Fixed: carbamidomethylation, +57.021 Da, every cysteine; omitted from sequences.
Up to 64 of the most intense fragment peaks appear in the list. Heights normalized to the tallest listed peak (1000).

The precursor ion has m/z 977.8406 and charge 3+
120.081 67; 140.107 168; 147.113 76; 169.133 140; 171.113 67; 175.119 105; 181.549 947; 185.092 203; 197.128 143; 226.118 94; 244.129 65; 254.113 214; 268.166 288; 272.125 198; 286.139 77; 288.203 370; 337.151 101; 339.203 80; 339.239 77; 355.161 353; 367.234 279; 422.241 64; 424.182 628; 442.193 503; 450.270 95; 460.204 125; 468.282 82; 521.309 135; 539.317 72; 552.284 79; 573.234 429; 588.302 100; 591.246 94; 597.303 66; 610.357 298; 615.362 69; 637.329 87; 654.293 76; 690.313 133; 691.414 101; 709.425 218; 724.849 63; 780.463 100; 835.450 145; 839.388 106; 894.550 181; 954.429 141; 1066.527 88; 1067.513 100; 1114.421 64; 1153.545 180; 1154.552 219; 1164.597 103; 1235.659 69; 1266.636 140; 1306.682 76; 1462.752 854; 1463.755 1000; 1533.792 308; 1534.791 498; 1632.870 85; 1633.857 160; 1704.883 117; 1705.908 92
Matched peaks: {"120.081": "Imm-F", "175.119": "y1+", "185.092": "b2+", "244.129": "a3+", "254.113": "b3-H2O+", "268.166": "int PVA", "272.125": "b3+", "288.203": "y2+", "339.203": "int AVAP", "355.161": "b4-H2O+", "367.234": "int VPVA", "442.193": "b5-H2O+", "460.204": "b5+", "468.282": "int PVAVT", "539.317": "int PVAVTA", "573.234": "b6-H2O+", "591.246": "b6+", "637.329": "y5+", "690.313": "b7+", "839.388": "y7+", "1066.527": "y9+", "1153.545": "y10+", "1154.552": "y10+ iso1", "1266.636": "y11+", "1462.752": "y13+", "1463.755": "y13+ iso1", "1533.792": "y14+", "1534.791": "y14+ iso1", "1632.870": "y15+"}
Sequence: (+42.01)-AASTSMVPVAVTAAVAPVLSINSDFSDLR [confident]
Elemental formula: C128H211N33O43S; Theoretical neutral mass: 2930.5059 Da; Mass error: -2.0 ppm; Backbone bonds with an ion: 15 of 28; Neutral mass: 2930.500 Da

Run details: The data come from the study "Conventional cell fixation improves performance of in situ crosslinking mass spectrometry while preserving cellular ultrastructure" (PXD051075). The study covers Escherichia coli and Homo sapiens. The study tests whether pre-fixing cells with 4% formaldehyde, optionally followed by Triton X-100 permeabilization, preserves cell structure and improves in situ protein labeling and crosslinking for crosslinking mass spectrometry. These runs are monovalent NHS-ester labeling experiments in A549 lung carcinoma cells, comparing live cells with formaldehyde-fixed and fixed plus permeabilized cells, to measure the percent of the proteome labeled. Protease for the digest: trypsin. Acquisition: HCD on Orbitrap Eclipse.